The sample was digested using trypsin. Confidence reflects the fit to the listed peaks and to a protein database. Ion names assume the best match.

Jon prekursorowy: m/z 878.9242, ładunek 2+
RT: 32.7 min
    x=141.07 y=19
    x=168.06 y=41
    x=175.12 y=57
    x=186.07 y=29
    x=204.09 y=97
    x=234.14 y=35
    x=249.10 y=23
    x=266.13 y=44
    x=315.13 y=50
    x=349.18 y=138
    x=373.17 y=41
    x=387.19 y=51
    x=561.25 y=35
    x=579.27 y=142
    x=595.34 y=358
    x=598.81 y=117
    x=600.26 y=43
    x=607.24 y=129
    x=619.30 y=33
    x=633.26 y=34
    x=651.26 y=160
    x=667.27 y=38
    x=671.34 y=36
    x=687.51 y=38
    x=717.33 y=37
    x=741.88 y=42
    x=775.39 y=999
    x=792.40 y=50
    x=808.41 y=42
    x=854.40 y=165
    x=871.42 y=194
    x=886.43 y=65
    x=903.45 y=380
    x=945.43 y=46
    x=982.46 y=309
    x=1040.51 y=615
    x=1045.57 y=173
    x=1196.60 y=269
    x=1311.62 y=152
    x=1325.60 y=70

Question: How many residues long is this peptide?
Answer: The peptide is 17 residues long.

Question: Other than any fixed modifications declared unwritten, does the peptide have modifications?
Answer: Nope.

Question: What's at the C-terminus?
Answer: R = arginine.

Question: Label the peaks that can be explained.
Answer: 175.12 (y1 +R), 349.18 (y3 +SS), 579.27 (y5 +TE), 775.39 (y7 +PV), 903.45 (y8 +Q), 1040.51 (y9 +H), 1196.60 (y11 +GV), 598.81 (y11²⁺), 1311.62 (y12 +D), 561.25 (b6), 854.40 (b9 +GVH), 982.46 (b10 +Q), 886.43 (y8-NH3), 315.13 (b4-H2O), 600.26 (b7-H2O), 266.13 (int(HQ)), 387.19 (int(TGLD))

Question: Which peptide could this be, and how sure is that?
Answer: SSTGLDGVHQPVTESSR (prob. 99%)

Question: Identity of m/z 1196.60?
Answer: At m/z 1196.60 the ion is y11, which denotes the last 11 residues (GVHQPVTESSR), charge 1+.

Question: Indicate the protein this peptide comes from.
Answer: Ubiquitin-like domain-containing protein (C24_LOCUS23158, A0A5S9Y728), residues 503 to 519; the same sequence is also encoded elsewhere (other genes: 1).

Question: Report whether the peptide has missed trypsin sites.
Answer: Missed cleavages: none.